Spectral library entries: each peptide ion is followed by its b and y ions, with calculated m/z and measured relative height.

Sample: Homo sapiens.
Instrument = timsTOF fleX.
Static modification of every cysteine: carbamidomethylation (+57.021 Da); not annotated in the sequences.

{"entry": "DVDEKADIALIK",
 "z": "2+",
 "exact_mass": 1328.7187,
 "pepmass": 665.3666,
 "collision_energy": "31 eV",
 "data": [[773.331,999,"b7+"],[444.318,937,"y4+"],[743.466,731,"y7+"],[459.172,618,"b4+"],[587.267,577,"b5+"],[871.561,525,"y8+"],[957.452,463,"b9+"],[1115.631,268,"y10+"],[1183.620,216,"b11+"]]}

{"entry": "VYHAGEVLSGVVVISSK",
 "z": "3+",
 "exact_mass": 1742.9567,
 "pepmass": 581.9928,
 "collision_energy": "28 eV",
 "data": [[434.261,999,"y4+"],[875.520,491,"y9+"],[655.859,440,"b13++"],[788.488,381,"y8+"],[632.398,372,"y6+"],[657.299,262,"b6+"],[869.452,220,"b8+"],[731.466,186,"y7+"],[756.367,178,"b7+"],[988.604,169,"y10+"],[1013.505,169,"b10+"],[956.484,93,"b9+"]]}

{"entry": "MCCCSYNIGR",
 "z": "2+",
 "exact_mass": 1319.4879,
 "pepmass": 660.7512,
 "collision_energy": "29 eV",
 "data": [[292.078,999,"b2+"],[345.224,734,"y3+"],[622.331,670,"y5+"],[1029.424,619,"y8+"],[862.235,582,"b6+"],[869.393,455,"y7+"],[459.267,443,"y4+"],[709.363,443,"y6+"],[1189.455,303,"y9+"]]}

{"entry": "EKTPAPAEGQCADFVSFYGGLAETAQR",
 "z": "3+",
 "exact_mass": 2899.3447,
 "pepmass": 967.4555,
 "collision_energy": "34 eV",
 "data": [[902.469,999,"y9+"],[675.342,851,"y6+"],[801.367,791,"b15++"],[844.883,663,"b16++"],[1299.633,603,"y12+"],[1213.552,583,"b23++"],[604.305,564,"y5+"],[1065.532,534,"y10+"],[585.266,524,"b11++"],[1103.497,524,"y20++"],[475.262,514,"y4+"],[1028.459,495,"b19++"],[999.949,415,"b18++"],[845.448,376,"y8+"],[918.417,317,"b17++"],[1212.601,99,"y11+"]]}

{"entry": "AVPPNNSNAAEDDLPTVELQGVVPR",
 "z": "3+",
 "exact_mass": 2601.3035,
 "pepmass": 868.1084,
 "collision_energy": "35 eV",
 "data": [[597.846,999,"y11++"],[371.240,987,"y3+"],[527.330,941,"y5+"],[1295.550,627,"b13+"],[936.453,616,"b10+"],[996.584,616,"y9+"],[1194.684,604,"y11+"],[865.416,534,"b9+"],[593.304,511,"b6+"],[470.309,476,"y4+"],[1168.080,476,"y22++"],[768.473,441,"y7+"],[897.515,430,"y8+"],[272.172,407,"y2+"],[655.389,279,"y6+"],[1097.631,256,"y10+"],[1065.496,232,"b11+"],[1408.634,128,"b14+"]]}

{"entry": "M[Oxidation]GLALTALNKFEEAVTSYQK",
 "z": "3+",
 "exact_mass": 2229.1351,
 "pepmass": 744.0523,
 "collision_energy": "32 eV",
 "data": [[753.387,999,"b14++"],[796.420,643,"y7+"],[864.944,556,"y15++"],[787.438,539,"b8+"],[814.420,513,"y14++"],[626.314,382,"y5+"],[957.004,365,"y17++"],[318.148,235,"b3+"],[725.383,156,"y6+"],[1029.576,78,"b10+"]]}

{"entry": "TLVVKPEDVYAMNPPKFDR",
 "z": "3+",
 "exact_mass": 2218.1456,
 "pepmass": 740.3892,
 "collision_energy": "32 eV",
 "data": [[608.335,999,"b11++"],[314.207,966,"b3+"],[730.876,943,"b13++"],[759.415,943,"y6+"],[669.337,877,"y11++"],[619.803,799,"y10++"],[903.946,788,"y15++"],[726.851,666,"y12++"],[662.362,633,"y5+"],[882.493,621,"b8+"],[1215.662,599,"b11+"],[380.211,566,"y6++"],[437.214,555,"y3+"],[873.458,511,"y7+"],[953.480,511,"y16++"],[384.237,500,"b7++"],[413.276,444,"b4+"],[1346.702,444,"b12+"],[572.816,422,"b10++"],[981.562,289,"b9+"],[1144.625,278,"b10+"],[1003.014,266,"y17++"],[839.898,100,"y14++"],[1004.498,100,"y8+"]]}